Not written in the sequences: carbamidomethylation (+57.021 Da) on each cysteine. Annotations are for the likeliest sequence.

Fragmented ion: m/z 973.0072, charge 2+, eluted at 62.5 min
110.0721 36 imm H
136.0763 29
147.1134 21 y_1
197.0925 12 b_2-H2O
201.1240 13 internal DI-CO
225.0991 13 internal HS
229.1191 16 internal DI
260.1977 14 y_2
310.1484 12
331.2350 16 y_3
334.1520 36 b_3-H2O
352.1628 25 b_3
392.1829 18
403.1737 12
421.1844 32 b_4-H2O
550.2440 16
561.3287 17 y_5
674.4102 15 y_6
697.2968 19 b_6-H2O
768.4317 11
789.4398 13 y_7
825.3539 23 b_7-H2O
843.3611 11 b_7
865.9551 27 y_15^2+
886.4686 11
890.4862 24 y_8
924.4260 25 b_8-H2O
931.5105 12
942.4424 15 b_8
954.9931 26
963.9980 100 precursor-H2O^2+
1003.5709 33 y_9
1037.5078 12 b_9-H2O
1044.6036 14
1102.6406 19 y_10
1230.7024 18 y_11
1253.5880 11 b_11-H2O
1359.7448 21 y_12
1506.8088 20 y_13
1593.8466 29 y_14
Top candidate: (ac)-TAHSFEQVLTDITEAIK [secure, 99%]
Elemental formula: C86H137N21O30
Calculated monoisotopic mass: 1943.9840 Da
Neutral mass: 1944.000 Da
Residues the ladder does not order: T1-A2, T13-E14

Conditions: The sample analysed here came from Homo sapiens. Digestion protease: trypsin. The fragmentation method was HCD.